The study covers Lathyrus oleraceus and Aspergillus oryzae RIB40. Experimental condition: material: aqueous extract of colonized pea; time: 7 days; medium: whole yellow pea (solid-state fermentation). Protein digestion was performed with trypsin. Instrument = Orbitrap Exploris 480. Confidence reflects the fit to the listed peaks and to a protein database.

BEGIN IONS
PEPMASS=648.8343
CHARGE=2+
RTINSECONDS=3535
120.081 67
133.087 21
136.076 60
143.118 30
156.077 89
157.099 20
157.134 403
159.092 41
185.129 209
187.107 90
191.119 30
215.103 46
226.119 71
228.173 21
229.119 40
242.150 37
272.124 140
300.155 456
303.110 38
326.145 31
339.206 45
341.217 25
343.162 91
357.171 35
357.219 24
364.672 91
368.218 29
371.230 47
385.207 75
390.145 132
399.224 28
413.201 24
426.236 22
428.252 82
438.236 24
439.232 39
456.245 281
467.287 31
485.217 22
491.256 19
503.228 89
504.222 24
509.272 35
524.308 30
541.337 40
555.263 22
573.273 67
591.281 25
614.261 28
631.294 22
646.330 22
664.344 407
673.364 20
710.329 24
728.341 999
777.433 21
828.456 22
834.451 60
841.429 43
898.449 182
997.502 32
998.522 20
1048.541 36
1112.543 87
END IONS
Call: AIDVGIPQLSM(ox)H
Confidence: confident, 99%
Alternatives: none in contention
Mods: oxidation on M11
Calculated monoisotopic mass: 1295.6544 Da
Error: -0.3 ppm
Matched intensity: 85%
Bond coverage: 10 of 11
Source protein: DNA, SC102 (AO090102000599, Q2U9Z9)
Location: 496-507
Organism: Aspergillus oryzae
Order not fixed by the main ion series: A1-I2
Annotation:
156.077	y1 +H
303.110	y2 +M(ox)
390.145	y3 +S
503.228	y4 +L
631.294	y5 +Q
728.341	y6 +P
364.672	y6(2+)
841.429	y7 +I
898.449	y8 +G
997.502	y9 +V
1112.543	y10 +D
185.129	b2 +AI
300.155	b3 +D
399.224	b4 +V
456.245	b5 +G
326.145	y3-CH4SO
439.232	y4-CH4SO
485.217	y4-H2O
614.261	y5-NH3
664.344	y6-CH4SO
710.329	y6-H2O
834.451	y8-CH4SO
1048.541	y10-CH4SO
438.236	b5-H2O
157.134	a2
371.230	a4
428.252	a5
157.099	int(VG)
187.107	int(DV-CO)
215.103	int(DV)
226.119	int(PQ)
229.119	int(ID)
242.150	int(QL)
272.124	int(DVG)
339.206	int(IPQ)
385.207	int(IDVG)
426.236	int(PQLS)
573.273	int(PQLSM(ox))